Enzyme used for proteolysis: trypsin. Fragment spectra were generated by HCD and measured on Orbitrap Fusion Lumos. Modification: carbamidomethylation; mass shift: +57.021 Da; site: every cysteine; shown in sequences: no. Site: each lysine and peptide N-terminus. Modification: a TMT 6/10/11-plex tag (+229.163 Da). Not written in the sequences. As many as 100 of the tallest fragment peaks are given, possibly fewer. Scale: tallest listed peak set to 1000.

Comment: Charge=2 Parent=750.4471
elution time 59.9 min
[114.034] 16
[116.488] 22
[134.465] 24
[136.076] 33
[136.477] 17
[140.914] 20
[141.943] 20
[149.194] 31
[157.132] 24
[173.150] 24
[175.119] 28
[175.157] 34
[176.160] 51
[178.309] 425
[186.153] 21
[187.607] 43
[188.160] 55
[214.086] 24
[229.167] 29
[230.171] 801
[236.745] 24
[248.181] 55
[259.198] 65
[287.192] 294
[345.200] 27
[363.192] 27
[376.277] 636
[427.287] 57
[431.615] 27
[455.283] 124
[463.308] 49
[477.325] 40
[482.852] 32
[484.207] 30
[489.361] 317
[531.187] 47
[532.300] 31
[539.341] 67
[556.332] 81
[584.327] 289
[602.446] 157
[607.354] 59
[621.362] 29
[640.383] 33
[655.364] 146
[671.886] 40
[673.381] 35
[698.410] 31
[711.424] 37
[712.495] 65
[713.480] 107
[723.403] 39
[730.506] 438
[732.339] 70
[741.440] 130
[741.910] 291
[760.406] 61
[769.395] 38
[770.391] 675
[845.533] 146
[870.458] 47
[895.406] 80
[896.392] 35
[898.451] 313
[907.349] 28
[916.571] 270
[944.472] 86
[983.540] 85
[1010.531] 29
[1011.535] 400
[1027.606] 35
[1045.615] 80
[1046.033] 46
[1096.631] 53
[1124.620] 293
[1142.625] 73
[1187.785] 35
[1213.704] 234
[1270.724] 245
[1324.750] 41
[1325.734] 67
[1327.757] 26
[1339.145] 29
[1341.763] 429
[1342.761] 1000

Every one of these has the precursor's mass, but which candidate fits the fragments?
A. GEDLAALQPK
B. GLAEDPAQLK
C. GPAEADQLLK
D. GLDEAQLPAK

Answer: C
Matched fragment ions of the b and y series: 5 for A, 7 for B, 17 for C and 5 for D.

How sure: very strong
Peak labels: y1 at 376.277, y2 at 489.361, y3 at 602.446, y4 at 730.506, y5 at 845.533, y6 at 916.571, y7 at 1045.615, y9 at 1213.704, y9^2+ at 607.354, b1 at 287.192, b3 at 455.283, b4 at 584.327, b5 at 655.364, b6 at 770.391, b7 at 898.451, b8 at 1011.535, b9 at 1124.620, y4-18 at 712.495, y4-17 at 713.480, y7-18 at 1027.606, a1 at 259.198, a3 at 427.287, a4 at 556.332, a7 at 870.458, a8 at 983.540, a9 at 1096.631, precursor-18^2+ at 741.440, internal PAEAD at 484.207, whole tag at 230.171